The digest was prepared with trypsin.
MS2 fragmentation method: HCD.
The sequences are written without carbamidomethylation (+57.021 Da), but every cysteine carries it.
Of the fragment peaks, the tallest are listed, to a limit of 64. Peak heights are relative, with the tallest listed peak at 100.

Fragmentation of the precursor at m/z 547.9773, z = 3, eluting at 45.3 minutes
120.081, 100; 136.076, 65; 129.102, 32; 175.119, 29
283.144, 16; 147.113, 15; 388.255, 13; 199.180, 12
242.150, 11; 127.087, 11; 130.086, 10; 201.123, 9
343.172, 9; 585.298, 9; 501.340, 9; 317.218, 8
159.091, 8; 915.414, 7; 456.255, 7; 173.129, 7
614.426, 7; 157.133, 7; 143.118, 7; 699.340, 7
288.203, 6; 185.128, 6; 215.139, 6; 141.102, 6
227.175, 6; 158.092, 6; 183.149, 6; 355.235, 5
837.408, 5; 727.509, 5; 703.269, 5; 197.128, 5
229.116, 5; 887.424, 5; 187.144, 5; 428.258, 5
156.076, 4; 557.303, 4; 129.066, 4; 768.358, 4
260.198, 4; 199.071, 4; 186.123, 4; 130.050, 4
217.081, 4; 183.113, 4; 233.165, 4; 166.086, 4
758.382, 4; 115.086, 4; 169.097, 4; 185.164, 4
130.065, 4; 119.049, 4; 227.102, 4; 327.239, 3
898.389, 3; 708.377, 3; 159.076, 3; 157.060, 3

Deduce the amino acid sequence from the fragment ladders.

Precursor: m/z 547.9773; charge: 3+; neutral mass: 1640.910 Da.

y series from the C-terminal end, starting value H2O + H+ (19.018):
y1 147.113: +128.095 = K
y2 260.198: +113.085 = L/I
y3 317.218: +57.020 = G
y4 388.255: +71.037 = A
y5 501.340: +113.085 = L/I
y6 614.426: +113.086 = L/I
y7 727.509: +113.083 = L/I
Step from the final y ion to the whole peptide (MH+): 914.41 = a gap (residues unknown)

For the b series, read from the N-terminus and start from a proton (1.007):
b ion 343.172: +342.165 = tentatively R + W, order unknown
b ion 456.255: +113.083 = L/I
b ion 585.298: +129.043 = E
b ion 699.340: +114.042 = N
b ion 915.414: +216.074 = tentatively D + T, or E + S, order unknown

Sequence with mass gaps: <gap 342.165>LEN<gap 216.074>LLLAGLK. I and L are not distinguished.

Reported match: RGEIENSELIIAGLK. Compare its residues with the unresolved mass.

RGE accounts for the 342.165 gap (calc. 342.165).
SE accounts for the 216.074 gap (calc. 216.075).
Calculated mass 1640.910 Da; observed 1640.910 Da.

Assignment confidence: very strong, 99%
What each peak is: 129.10 = y1-H2O; 130.09 = y1-NH3; 147.11 = y1; 260.20 = y2; 317.22 = y3; 343.17 = b3; 388.26 = y4; 428.26 = a4; 456.26 = b4; 501.34 = y5; 557.30 = a5; 585.30 = b5; 614.43 = y6; 699.34 = b6; 727.51 = y7; 768.36 = b7-H2O; 887.42 = a8; 898.39 = b8-NH3; 915.41 = b8